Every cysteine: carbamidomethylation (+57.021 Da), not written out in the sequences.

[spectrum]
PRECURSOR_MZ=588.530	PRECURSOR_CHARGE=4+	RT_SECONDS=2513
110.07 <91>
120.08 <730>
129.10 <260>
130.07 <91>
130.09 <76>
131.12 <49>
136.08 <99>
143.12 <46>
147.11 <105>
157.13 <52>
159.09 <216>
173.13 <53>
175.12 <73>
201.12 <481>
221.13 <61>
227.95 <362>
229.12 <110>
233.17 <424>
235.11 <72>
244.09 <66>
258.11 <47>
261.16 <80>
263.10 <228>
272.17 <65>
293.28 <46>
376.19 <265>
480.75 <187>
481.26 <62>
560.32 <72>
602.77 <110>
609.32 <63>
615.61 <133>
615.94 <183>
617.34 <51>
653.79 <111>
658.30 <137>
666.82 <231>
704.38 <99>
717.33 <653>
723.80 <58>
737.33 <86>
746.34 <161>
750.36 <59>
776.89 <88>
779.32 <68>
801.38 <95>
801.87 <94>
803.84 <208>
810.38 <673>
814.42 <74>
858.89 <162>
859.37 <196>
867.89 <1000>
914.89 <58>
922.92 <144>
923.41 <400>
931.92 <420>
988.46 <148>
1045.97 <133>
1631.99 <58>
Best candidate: IFDLQDWTQEDERDRDAAK
Probability: 99%
Other candidates: n/a
PTMs: none | Molecular formula: C100H151N29O37 | Matched intensity: 75% | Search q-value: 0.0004 | Source protein: Succinate--CoA ligase [ADP-forming] subunit beta, mitochondrial (Sucla2, G5BTQ7) | Neutral mass: 2350.091 Da
Ion assignments:
147.11: y1 +K
560.32: y5
480.75: y8++ +ERD
602.77: y10++ +ED
666.82: y11++ +Q
717.33: y12++ +T
810.38: y13++ +W
867.89: y14++ +D
931.92: y15++ +Q
988.46: y16++ +L
1045.97: y17++ +D
261.16: b2 +IF
376.19: b3 +D
129.10: y1-H2O
130.09: y1-NH3
201.12: y2-NH3
814.42: y7-NH3
658.30: y11-NH3++
801.38: y13-H2O++
801.87: y13-NH3++
858.89: y14-H2O++
859.37: y14-NH3++
922.92: y15-H2O++
923.41: y15-NH3++
233.17: a2
229.12: int(DL)
235.11: int(FD-CO)
244.09: int(QD)
263.10: int(FD)
120.08: F immonium
159.09: W immonium

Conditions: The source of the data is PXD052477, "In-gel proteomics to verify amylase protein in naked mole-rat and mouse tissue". The study covers Mus musculus and Heterocephalus glaber. The sample: extract: in-gel tryptic digest. The peptides come from proteins digested with trypsin. The instrument was Orbitrap Exploris 480, and the fragmentation method was HCD.